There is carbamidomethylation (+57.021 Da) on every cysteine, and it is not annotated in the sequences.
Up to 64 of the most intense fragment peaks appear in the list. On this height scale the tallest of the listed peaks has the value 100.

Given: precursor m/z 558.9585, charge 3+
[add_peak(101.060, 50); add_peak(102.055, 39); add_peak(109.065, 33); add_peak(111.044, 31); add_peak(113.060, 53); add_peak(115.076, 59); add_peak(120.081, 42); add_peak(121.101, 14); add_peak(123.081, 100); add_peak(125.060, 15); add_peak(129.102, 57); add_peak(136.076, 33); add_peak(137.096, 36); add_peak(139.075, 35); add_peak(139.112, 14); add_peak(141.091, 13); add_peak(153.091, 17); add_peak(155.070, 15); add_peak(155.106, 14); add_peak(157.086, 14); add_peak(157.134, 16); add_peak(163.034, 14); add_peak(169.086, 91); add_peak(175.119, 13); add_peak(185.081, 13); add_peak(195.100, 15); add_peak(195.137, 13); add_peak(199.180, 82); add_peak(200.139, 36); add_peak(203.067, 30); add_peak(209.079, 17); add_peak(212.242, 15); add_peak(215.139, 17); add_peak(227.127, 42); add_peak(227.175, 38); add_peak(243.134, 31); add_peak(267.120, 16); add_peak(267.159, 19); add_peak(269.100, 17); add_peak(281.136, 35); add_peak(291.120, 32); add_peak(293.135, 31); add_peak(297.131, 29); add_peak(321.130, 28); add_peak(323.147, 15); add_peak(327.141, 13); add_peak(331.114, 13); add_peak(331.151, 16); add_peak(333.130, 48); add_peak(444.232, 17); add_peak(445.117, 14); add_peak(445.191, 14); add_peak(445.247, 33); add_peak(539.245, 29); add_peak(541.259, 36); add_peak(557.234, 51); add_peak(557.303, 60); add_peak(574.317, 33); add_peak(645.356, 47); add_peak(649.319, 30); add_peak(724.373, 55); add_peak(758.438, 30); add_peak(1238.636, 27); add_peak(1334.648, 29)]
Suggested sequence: LLEALDDM(+15.99)LAQDIAK [0.90]
Mods: oxidation on M8
Error: -0.5 ppm
Intensity explained: 22%
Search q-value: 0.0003
Protein match: EH domain-containing protein 2 (Ehd2, Q8BH64)
Location: 378-392
Taxon: Mus musculus
Measured neutral mass: 1673.854 Da
Assignments:
a2 199.18
y5-NH3 557.30
y1-H2O 129.10
y6 645.36
imm. E 102.06
b2 227.18
y2-H2O 200.14
y5 574.32
y7 758.44
y8-H2O²⁺ 444.23

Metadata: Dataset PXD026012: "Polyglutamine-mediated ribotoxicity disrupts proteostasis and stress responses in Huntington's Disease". Organisms in this study: Homo sapiens and Mus musculus. Recorded for this sample: method: HCD, Orbitrap MS/MS peak list (MaxQuant). Proteolytic enzyme: trypsin. Processing: isotope clusters collapsed and converted to charge 1; other peaks left as measured.